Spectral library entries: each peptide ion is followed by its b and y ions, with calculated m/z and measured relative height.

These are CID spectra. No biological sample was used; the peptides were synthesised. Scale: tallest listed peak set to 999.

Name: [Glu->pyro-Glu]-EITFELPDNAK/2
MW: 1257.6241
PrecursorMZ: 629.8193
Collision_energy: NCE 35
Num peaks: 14
326.171 30 b3
447.220 10 y4
467.237 50 y8²⁺
473.239 130 b4
517.761 120 y9²⁺
544.273 999 y5
574.303 30 y10²⁺
602.282 470 b5
657.357 460 y6
715.366 559 b6
786.399 210 y7
933.468 30 y8
1041.489 10 b9
1112.526 50 b10

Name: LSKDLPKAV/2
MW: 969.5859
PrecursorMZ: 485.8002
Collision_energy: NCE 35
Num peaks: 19
189.123 170 y2
201.123 70 b2
317.218 50 y3
327.695 70 b6²⁺
329.218 60 b3
385.742 569 y7²⁺
391.742 290 b7²⁺
414.271 390 y4
427.261 999 b8²⁺
429.258 330 y8²⁺
444.245 210 b4
527.355 220 y5
557.329 330 b5
642.382 300 y6
654.382 90 b6
770.477 120 y7
782.477 300 b7
853.514 60 b8
857.509 70 y8

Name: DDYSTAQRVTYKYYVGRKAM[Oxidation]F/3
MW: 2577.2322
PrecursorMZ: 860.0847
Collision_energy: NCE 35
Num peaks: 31
394.124 53 b3
512.254 53 y4
575.789 210 y9²⁺
639.837 105 y10²⁺
668.355 105 y5
714.841 105 b12²⁺
721.368 105 y11²⁺
725.376 526 y6
771.892 105 y12²⁺
796.373 841 b13²⁺
821.427 999 y13²⁺
824.445 631 y7
877.905 158 b14²⁺
899.477 105 y14²⁺
927.439 53 b15²⁺
937.401 158 b8
963.506 105 y15²⁺
987.508 736 y8
999.025 158 y16²⁺
1034.000 105 b17²⁺
1036.469 263 b9
1049.549 210 y17²⁺
1093.065 368 y18²⁺
1098.048 315 b18²⁺
1133.566 473 b19²⁺
1137.517 315 b10
1150.571 788 y9
1174.596 105 y19²⁺
1278.666 105 y10
1300.580 473 b11
1428.675 210 b12

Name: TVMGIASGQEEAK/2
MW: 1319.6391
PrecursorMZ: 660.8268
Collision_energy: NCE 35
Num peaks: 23
201.123 58 b2
218.150 46 y2
332.164 35 b3
347.193 58 y3
374.677 23 y7²⁺
389.185 81 b4
466.738 35 y9²⁺
476.235 93 y4
495.249 35 y10²⁺
502.269 314 b5
560.769 929 y11²⁺
573.307 151 b6
604.294 186 y5
717.360 12 b8
748.347 604 y7
819.384 999 y8
845.419 58 b9
932.468 93 y9
974.461 58 b10
989.490 279 y10
1103.504 81 b11
1120.530 232 y11
1174.541 105 b12

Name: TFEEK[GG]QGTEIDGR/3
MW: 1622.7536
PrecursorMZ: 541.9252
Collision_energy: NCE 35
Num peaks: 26
230.629 20 y4²⁺
232.140 110 y2
249.123 210 b2
345.674 20 y6²⁺
347.167 100 y3
374.185 10 y7²⁺
378.166 50 b3
438.215 40 y8²⁺
439.206 50 b6²⁺
460.251 170 y4
467.717 20 b7²⁺
507.209 50 b4
518.241 60 b8²⁺
559.283 90 y9²⁺
582.762 70 b9²⁺
589.294 150 y5
623.805 100 y10²⁺
639.304 30 b10²⁺
688.326 999 y11²⁺
690.342 50 y6
696.818 60 b11²⁺
747.363 100 y7
749.346 50 b5
761.860 40 y12²⁺
877.405 30 b6
934.427 10 b7

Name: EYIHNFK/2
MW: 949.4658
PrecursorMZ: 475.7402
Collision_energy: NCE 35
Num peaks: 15
147.113 50 y1
273.145 150 y4²⁺
293.113 400 b2
294.181 180 y2
329.687 330 y5²⁺
402.687 20 b6²⁺
406.197 90 b3
408.224 589 y3
411.219 300 y6²⁺
543.256 100 b4
545.283 999 y4
657.299 70 b5
658.367 939 y5
804.367 100 b6
821.430 20 y6

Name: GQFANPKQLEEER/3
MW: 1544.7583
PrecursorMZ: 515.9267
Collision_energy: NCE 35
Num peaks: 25
175.119 30 y1
186.087 150 b2
217.106 20 y3²⁺
304.162 20 y2
333.156 100 b3
338.169 20 y5²⁺
372.195 30 b7²⁺
402.198 50 y6²⁺
404.193 110 b4
433.204 70 y3
436.225 40 b8²⁺
466.246 50 y7²⁺
492.767 80 b9²⁺
557.288 30 b10²⁺
562.247 100 y4
571.794 709 y9²⁺
607.312 360 y10²⁺
615.289 110 b6
621.809 50 b11²⁺
675.331 90 y5
680.846 999 y11²⁺
686.331 20 b12²⁺
743.383 20 b7
744.876 100 y12²⁺
803.389 40 y6

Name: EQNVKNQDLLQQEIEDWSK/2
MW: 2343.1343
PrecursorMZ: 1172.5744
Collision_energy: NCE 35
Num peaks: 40
372.151 10 b3
420.224 440 y3
471.220 80 b4
535.251 270 y4
581.772 50 y9²⁺
599.315 100 b5
664.294 320 y5
694.856 40 y11²⁺
713.358 80 b6
777.378 340 y6
784.389 20 b13²⁺
840.931 70 b14²⁺
841.416 120 b7
905.453 30 b15²⁺
906.420 360 y7
937.468 410 y15²⁺
956.443 340 b8
962.966 10 b16²⁺
987.002 220 y16²⁺
1034.479 420 y8
1044.024 440 y17²⁺
1056.006 40 b17²⁺
1069.527 110 b9
1099.522 390 b18²⁺
1108.053 210 y18²⁺
1162.537 130 y9
1182.611 60 b10
1275.622 629 y10
1310.670 170 b11
1388.706 999 y11
1438.729 120 b12
1503.733 360 y12
1567.771 130 b13
1631.791 220 y13
1680.855 140 b14
1745.834 729 y14
1809.898 140 b15
1873.929 260 y15
1924.925 360 b16
1972.997 20 y16

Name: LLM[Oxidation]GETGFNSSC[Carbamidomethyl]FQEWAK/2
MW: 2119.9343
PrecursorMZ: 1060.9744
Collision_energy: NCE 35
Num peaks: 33
374.211 55 b3
404.229 125 y3
431.232 14 b4
533.272 208 y4
560.275 139 b5
571.750 42 y9²⁺
661.323 264 b6
718.344 97 b7
730.817 14 y12²⁺
781.341 28 y13²⁺
808.399 250 y6
845.862 28 y14²⁺
865.412 250 b8
874.373 55 y15²⁺
947.890 819 y16²⁺
968.429 375 y7
979.455 347 b9
1004.432 139 y17²⁺
1066.487 28 b10
1142.494 638 y9
1153.519 55 b11
1256.536 971 y10
1313.550 97 b12
1403.605 347 y11
1460.626 999 y12
1561.674 833 y13
1588.677 194 b14
1690.717 55 y14
1717.720 222 b15
1747.738 361 y15
1894.773 28 y16
1903.799 125 b16
1974.836 83 b17

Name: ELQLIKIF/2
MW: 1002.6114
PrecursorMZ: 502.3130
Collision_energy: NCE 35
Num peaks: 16
166.086 350 y1
243.134 20 b2
279.170 90 y2
317.220 20 y5²⁺
371.193 40 b3
381.250 20 y6²⁺
407.265 529 y3
419.773 599 b7²⁺
437.792 50 y7²⁺
484.277 999 b4
520.349 110 y4
597.361 110 b5
633.433 100 y5
725.456 30 b6
761.492 30 y6
838.540 320 b7